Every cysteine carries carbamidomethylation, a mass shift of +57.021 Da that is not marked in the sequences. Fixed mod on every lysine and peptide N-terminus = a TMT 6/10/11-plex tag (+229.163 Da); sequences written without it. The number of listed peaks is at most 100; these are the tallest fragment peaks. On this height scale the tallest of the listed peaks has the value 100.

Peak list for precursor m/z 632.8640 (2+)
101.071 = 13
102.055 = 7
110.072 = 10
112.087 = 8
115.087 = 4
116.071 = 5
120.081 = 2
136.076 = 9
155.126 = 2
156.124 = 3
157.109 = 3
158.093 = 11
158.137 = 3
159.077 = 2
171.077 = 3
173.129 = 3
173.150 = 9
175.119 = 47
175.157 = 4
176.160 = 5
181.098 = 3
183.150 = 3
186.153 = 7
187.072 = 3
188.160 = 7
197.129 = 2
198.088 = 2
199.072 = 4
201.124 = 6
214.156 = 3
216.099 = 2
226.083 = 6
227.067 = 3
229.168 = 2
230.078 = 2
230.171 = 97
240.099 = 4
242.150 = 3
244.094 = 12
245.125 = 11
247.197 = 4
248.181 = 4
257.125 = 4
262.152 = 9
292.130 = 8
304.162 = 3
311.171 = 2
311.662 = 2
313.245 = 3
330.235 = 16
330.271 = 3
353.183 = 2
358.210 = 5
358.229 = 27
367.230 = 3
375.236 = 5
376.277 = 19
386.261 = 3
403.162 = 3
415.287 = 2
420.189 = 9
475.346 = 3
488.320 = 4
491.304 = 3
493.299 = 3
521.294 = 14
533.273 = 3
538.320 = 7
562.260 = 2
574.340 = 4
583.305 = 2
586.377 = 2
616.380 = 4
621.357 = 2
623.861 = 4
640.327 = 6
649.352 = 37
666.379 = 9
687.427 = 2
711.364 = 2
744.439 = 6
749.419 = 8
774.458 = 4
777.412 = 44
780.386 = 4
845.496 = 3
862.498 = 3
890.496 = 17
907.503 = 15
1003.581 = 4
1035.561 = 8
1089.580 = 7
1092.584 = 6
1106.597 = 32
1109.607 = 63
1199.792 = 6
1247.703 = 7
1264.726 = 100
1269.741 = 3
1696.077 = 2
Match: QYQQIISR [very strong]
Mods: only the fixed ones; Bonds covered: 7 of 7; Species: Homo sapiens
Peak assignments: y1 +R = 175.119, y2 +S = 262.152, y3 +I = 375.236, y4 +I = 488.320, y5 +Q = 616.380, y6 +Q = 744.439, y7 +Y = 907.503, b1 +Q = 358.229, b2 +Y = 521.294, b3 +Q = 649.352, b4 +Q = 777.412, b5 +I = 890.496, b6 +I = 1003.581, y1-H2O = 157.109, y1-NH3 = 158.093, y2-NH3 = 245.125, y3-NH3 = 358.210, a1 = 330.235, a2 = 493.299, a3 = 621.357, a4 = 749.419, a5 = 862.498, precursor-H2O(2+) = 623.861, precursor = 1264.726, internal YQQ = 420.189, internal YQQI = 533.273, immonium Q = 101.071, immonium R-NH3 = 112.087, immonium Y = 136.076, cleaved tag = 230.171

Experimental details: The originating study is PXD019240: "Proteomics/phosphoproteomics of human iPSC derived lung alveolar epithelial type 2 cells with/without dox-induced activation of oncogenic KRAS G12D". Sample organism: Homo sapiens. Proteins were digested with trypsin. The instrument was Q Exactive HF-X. Fragment m/z values are singly charged equivalents where a charge could be assigned, and as recorded otherwise.